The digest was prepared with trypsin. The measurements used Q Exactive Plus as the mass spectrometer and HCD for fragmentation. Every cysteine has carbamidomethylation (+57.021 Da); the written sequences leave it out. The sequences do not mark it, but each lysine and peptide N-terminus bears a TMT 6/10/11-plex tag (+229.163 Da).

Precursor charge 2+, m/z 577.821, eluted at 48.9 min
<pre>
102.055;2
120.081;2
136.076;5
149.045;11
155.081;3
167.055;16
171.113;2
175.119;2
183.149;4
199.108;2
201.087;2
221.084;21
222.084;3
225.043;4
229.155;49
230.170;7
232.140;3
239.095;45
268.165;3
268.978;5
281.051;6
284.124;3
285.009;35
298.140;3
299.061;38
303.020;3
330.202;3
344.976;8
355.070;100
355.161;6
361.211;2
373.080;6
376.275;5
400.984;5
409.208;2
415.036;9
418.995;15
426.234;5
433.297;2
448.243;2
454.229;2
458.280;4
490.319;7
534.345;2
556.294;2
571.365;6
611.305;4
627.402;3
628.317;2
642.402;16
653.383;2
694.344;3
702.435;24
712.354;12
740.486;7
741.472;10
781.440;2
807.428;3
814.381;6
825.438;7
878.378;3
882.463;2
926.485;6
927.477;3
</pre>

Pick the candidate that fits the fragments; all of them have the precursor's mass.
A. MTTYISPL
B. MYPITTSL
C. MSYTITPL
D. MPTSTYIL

C
How many b and y ions match? 3 for A, 1 for B, 8 for C and 1 for D.

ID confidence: confident
Fragment annotation: {"y2": 229.155, "b4": 712.354, "b5": 825.438, "intact tag": 230.170, "b6": 926.485, "imm(Y)": 136.076, "b3": 611.305, "b4-H2O": 694.344, "y3": 330.202, "b5-H2O": 807.428, "b1": 361.211, "b2": 448.243}